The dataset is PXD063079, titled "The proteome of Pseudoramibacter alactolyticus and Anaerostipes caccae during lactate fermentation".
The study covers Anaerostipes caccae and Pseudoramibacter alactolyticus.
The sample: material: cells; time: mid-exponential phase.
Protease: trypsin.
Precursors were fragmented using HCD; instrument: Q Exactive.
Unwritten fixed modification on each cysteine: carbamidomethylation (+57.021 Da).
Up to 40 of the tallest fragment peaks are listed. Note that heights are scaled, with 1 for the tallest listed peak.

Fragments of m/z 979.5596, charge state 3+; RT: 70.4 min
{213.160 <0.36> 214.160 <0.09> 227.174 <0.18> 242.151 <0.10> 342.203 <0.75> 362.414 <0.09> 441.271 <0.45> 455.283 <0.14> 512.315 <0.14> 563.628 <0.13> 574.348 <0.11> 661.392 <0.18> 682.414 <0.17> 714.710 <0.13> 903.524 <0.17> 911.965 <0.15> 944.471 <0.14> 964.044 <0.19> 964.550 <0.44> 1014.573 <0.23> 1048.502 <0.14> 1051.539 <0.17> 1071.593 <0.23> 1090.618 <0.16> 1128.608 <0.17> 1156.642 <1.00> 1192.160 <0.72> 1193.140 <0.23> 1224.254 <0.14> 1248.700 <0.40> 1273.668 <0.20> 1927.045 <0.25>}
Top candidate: LVEVIAGINTPQETVDKIIEISKEIGK 90%
Modified residues: none
Calculated mass: 2935.6482 Da
Error: +3.0 ppm
Backbone bonds with an ion: 12 of 26
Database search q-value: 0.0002
Order taken from the database: L1-V2, P11-I19, E20-I21, K23-K27
Assignments: 213.160 b2+ | 227.174 int(II) | 242.151 int(IAG) | 342.203 b3+ | 441.271 b4+ | 574.348 y5+ | 661.392 y6+ | 682.414 b7+ | 903.524 y8+ | 964.044 y17++ | 1014.573 y18++ | 1071.593 y19++ | 1090.618 b11-NH3+ | 1156.642 y21++ | 1192.160 y22++ | 1248.700 y23++